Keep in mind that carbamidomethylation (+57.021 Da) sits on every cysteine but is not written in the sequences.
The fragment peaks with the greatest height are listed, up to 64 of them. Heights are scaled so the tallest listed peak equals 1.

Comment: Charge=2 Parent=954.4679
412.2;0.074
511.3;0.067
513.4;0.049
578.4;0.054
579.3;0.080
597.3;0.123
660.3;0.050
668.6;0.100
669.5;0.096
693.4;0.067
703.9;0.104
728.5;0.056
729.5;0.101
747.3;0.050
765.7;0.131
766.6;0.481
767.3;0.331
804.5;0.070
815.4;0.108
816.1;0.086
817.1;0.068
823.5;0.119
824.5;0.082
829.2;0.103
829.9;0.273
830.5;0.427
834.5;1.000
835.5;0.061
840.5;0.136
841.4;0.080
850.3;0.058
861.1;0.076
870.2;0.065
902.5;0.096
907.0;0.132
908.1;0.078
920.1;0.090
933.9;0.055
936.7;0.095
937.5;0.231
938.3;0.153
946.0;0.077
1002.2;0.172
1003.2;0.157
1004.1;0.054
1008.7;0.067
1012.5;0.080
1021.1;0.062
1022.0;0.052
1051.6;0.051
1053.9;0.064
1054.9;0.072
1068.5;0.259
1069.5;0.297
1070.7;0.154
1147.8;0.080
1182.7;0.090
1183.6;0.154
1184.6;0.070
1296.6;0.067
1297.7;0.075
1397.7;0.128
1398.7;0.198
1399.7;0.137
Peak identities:
1068.5,y9
1182.7,y10 +N
1296.6,y11 +N
1397.7,y12 +T
412.2,b4
511.3,b5 +V
840.5,b8 +TNN
937.5,b9 +P
1051.6,y9-NH3
823.5,b8-NH3
824.5,b8-NH3 13C
841.4,b8 13C
938.3,b9 13C
ID: AVQLVTNNPSM[+15.9949]QEYAAR [strong, 90%]
PTMs: oxidation on M11 | Theoretical neutral mass: 1906.9207 Da | Intensity explained: 18% | Cleavages seen: 6 of 16 | Species: Chlamydomonas reinhardtii | Order taken from the database: A1-L4, S10-R17

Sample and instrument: Biological source: Chlamydomonas reinhardtii. Co-fractionation mass spectrometry (CF-MS) of Chlamydomonas reinhardtii native protein extracts, used to find conserved plant protein complexes. Whole-organism extract of strain UTEX 90 was separated by size exclusion and by ion exchange chromatography. An attempted nuclear extract of the cell-wall-less strain UTEX 2337 was separated by size exclusion. Each fraction was analysed by LC-MS/MS. Conditions of this sample: run type: fraction series; strain: UTEX 2337 (cell wall-less); material: whole cells; extract: nuclear extract (CelLytic PN kit); method: size exclusion fractionation (BioSep-SEC-s4000), Orbitrap Fusion; fraction: 27. The peptides come from proteins digested with trypsin. MS2 resolution: low (0.5 m/z tolerance).